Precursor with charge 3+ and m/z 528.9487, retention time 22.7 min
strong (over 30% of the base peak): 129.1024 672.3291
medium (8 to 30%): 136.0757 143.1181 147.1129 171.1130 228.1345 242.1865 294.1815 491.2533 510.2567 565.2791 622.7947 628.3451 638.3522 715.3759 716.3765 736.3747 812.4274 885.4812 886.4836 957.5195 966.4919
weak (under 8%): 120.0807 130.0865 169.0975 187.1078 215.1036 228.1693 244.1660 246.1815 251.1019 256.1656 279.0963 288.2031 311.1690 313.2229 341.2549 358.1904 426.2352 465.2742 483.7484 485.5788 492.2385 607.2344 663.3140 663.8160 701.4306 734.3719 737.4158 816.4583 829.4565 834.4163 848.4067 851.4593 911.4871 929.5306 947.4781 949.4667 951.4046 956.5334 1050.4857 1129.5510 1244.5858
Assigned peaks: 120.0807 (imm(F)), 129.1024 (y(1)-H2O), 130.0865 (y(1)-NH3), 136.0757 (imm(Y)), 147.1129 (y(1)), 187.1078 (int(VD-CO)), 215.1036 (int(VD)), 228.1693 (int(KV)), 242.1865 (b(2)), 251.1019 (int(DY-CO)), 279.0963 (int(DY)), 294.1815 (y(2)), 311.1690 (y(5)-NH3^2), 341.2549 (b(3)), 426.2352 (y(7)^2), 483.7484 (y(8)^2), 491.2533 (y(12)^3), 510.2567 (y(4)), 565.2791 (y(9)^2), 622.7947 (y(10)^2), 638.3522 (y(5)), 663.8160 (y(11)-NH3^2), 672.3291 (y(11)^2), 734.3719 (b(6)), 736.3747 (y(12)^2), 737.4158 (y(6)), 848.4067 (b(7)), 851.4593 (y(7)), 947.4781 (b(8)), 949.4667 (y(8)-NH3), 966.4919 (y(8)), 1129.5510 (y(9)), 1244.5858 (y(10))
Top hit: LKVDYDNVKSEFK [secure, 99%]
Modified residues: none | Molecular formula: C72H113N17O23 | Calculated monoisotopic mass: 1583.8195 Da | Bonds covered: 11 of 12 | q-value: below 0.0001 | Neutral mass: 1583.824 Da | Stretches of unproven order: S10-E11
Looks chimeric with: VAGLSPNELR, 2+, precursor 528.30. Ions: 171.1130 (b(2)), 228.1345 (b(3)), 288.2031 (y(2)), 628.3451 (y(5)), 715.3759 (y(6)), 885.4812 (y(8))

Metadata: The study covers Cellulophaga lytica and Pseudosulfitobacter pseudonitzschiae. The peptides come from proteins digested with trypsin. Data were collected with HCD fragmentation on Orbitrap Exploris 480.